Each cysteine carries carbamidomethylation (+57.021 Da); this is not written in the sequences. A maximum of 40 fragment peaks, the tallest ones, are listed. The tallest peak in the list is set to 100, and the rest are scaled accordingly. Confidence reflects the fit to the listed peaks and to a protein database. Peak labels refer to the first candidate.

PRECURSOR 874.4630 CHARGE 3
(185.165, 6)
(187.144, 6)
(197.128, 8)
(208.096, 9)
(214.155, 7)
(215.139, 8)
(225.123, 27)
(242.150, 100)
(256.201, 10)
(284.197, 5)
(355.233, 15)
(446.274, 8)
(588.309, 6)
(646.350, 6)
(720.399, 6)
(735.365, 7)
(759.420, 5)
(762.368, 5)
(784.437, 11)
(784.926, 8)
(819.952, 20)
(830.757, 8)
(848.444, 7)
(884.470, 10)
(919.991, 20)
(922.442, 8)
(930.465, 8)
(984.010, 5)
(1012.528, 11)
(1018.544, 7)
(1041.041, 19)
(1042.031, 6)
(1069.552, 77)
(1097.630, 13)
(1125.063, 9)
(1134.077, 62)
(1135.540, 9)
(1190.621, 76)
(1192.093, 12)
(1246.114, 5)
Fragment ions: 446.274 (y4) | 646.350 (y6) | 1097.630 (y11) | 720.399 (y14(2+)) | 784.437 (y16(2+)) | 819.952 (y17(2+)) | 884.470 (y18(2+)) | 919.991 (y19(2+)) | 984.010 (y20(2+)) | 1012.528 (y21(2+)) | 1041.041 (y22(2+)) | 1069.552 (y23(2+)) | 1134.077 (y24(2+)) | 1190.621 (y25(2+)) | 242.150 (b2) | 355.233 (b3) | 1125.063 (y24-H2O(2+)) | 225.123 (b2-NH3) | 214.155 (a2) | 284.197 (internal-GLL)
Candidates, best first:
- LQLEGGGQAEAGAGREPAGLLAELSAR [0.99]
Modified residues: none
Monoisotopic mass: 2620.3569 Da

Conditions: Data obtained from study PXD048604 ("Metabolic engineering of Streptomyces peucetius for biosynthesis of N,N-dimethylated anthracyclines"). The sample was prepared from Streptomyces peucetius subsp. caesius. Protein cleavage by trypsin. Spectra from Q Exactive HF, fragmentation method HCD.